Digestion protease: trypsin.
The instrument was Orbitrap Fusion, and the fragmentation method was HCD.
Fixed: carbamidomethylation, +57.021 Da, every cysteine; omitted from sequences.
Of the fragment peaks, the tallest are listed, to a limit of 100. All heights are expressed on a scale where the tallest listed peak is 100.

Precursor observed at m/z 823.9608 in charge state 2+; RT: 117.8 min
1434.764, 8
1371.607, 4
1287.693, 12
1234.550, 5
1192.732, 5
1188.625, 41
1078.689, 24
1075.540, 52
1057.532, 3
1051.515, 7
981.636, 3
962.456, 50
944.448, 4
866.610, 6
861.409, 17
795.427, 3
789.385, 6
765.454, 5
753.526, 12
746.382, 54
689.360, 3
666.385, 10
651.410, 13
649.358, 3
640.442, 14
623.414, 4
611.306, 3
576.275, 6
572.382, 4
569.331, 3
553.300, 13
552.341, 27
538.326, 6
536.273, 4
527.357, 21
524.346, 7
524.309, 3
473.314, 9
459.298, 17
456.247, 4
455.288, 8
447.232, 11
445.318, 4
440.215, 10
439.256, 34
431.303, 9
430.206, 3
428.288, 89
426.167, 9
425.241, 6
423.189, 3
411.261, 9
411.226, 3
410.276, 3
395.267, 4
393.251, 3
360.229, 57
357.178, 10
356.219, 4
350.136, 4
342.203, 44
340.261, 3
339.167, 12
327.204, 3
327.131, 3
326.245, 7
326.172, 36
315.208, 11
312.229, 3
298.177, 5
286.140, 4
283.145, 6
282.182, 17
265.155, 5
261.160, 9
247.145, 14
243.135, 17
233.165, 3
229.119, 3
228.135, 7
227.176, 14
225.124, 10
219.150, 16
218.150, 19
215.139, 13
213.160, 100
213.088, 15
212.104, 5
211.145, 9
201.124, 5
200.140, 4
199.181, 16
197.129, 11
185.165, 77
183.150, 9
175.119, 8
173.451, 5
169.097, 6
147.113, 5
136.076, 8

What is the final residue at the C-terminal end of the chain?
It is arginine (R).

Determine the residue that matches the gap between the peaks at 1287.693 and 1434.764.
The spacing comes out at 147.071. That corresponds to phenylalanine (F), residue mass 147.068.

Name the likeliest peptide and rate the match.
VLFVIITDGLENASR
Probability: 0.99
Also possible: none found

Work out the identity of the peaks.
175.119	y1
185.165	a2
213.160	b2
286.140	internal DGL
326.245	internal VII
339.167	internal LEN-H2O
357.178	internal LEN
360.229	b3
430.206	y4-NH3
431.303	a4
447.232	y4
459.298	b4
473.314	internal LFVI
572.382	b5
576.275	y5
689.360	y6
746.382	y7
861.409	y8
944.448	y9-H2O
962.456	y9
1057.532	y10-H2O
1075.540	y10
1188.625	y11
1287.693	y12
1434.764	y13
Probable co-eluting peptide: VIELNPDIIIVPIAK [z=2] - y1 147.113, y2 218.150, b3 342.203, y4 428.288, b4 455.288, y5 527.357, b5 569.331, y6 640.442, b6 666.385, y7 753.526, y8 866.610, y9 981.636, y10 1078.689, y11 1192.732